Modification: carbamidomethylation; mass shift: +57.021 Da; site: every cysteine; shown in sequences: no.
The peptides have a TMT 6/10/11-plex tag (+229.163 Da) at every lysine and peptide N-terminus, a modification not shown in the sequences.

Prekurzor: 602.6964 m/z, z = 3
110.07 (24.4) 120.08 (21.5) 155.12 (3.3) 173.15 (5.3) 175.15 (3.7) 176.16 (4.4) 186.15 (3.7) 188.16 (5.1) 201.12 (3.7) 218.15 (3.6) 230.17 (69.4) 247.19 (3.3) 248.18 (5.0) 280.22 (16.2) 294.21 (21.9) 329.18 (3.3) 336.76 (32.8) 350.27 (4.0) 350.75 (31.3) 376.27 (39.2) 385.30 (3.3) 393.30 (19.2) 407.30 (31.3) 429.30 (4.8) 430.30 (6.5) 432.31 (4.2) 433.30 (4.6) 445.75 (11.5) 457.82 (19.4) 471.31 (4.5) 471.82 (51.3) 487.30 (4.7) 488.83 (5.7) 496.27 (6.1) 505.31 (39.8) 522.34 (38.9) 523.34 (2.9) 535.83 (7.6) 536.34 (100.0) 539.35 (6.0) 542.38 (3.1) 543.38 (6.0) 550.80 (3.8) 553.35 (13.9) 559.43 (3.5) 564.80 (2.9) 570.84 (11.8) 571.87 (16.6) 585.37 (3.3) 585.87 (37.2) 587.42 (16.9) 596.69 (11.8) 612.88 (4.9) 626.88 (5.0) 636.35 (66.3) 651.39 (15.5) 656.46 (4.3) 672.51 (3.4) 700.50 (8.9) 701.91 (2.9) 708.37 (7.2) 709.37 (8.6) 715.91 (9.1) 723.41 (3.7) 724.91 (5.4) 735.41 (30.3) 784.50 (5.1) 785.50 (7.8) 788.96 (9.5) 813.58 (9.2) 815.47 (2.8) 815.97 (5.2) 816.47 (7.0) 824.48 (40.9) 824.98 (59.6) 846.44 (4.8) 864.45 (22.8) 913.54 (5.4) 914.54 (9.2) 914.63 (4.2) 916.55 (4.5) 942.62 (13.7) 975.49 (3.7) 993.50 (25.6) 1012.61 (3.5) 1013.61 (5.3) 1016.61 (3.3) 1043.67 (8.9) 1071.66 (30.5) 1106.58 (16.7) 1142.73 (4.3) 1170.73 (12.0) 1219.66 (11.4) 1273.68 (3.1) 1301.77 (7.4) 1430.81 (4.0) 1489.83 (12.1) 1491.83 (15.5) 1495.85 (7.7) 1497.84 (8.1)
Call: KILEEVMEK
How sure: 0.99
Also possible: none close
Modifications: only the fixed ones
Calculated monoisotopic mass: 1805.0941 Da
Precursor mass error: -14.8 ppm
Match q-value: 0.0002
Protein match: Endoplasmic reticulum junction formation protein lunapark (Lnpk, Q7TQ95)
Protein's organism: Mus musculus
Interpreted peaks: y(1) at 376.27 | y(2) at 505.31 | y(3) at 636.35 | y(4) at 735.41 | y(5) at 864.45 | y(6) at 993.50 | y(7) at 1106.58 | y(8) at 1219.66 | b(1) at 587.42 | b(1)++ at 294.21 | b(2) at 700.50 | b(2)++ at 350.75 | b(3) at 813.58 | b(3)++ at 407.30 | b(4) at 942.62 | b(4)++ at 471.82 | b(5) at 1071.66 | b(5)++ at 536.34 | b(6) at 1170.73 | b(6)++ at 585.87 | b(7) at 1301.77 | b(7)++ at 651.39 | b(8) at 1430.81 | b(8)++ at 715.91 | y(2)-H2O at 487.30 | y(5)-H2O at 846.44 | y(6)-H2O at 975.49 | a(1) at 559.43 | a(2) at 672.51 | a(4) at 914.63 | a(5) at 1043.67 | a(6) at 1142.73 | prec-H2O+++ at 596.69 | intact tag at 230.17

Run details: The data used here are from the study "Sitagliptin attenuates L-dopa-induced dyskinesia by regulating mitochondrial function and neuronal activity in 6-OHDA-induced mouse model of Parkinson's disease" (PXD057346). Sample organism: Mus musculus. Sample details: run type: fraction series; material: striatum; mixed conditions: vehicle + L-dopa and sitagliptin + L-dopa; fraction: fraction 09. Enzyme used for proteolysis: trypsin. Mass spectrometer: Orbitrap Exploris 240. Fragmentation method: HCD.